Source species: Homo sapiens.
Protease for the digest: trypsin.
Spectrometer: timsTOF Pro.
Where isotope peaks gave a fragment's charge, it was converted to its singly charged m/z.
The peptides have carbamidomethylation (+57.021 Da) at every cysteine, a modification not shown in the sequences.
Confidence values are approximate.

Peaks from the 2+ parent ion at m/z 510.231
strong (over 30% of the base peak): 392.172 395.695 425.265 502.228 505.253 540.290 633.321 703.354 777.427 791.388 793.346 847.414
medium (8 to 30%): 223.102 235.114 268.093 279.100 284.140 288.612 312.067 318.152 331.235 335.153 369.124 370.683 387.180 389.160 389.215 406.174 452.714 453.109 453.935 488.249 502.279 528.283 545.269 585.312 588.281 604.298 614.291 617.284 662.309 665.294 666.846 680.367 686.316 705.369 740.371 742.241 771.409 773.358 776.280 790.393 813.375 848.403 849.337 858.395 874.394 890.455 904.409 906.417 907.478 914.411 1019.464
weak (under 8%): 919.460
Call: DGGSYDLHR, probability 99%
Mods: none; Molecular formula: C42H62N14O16; Monoisotopic mass: 1018.4468 Da; Share of listed intensity explained: 32%; Bond coverage: 6 of 8; Organism: Homo sapiens; Order taken from the database: L7-R9
Fragment ions:
540.29  y4
703.35  y5
395.70  y6++
847.41  y7
425.27  y3
1019.46  precursor
452.71  y8++
790.39  y6
387.18  y6-NH3++
686.32  y5-NH3
773.36  y6-NH3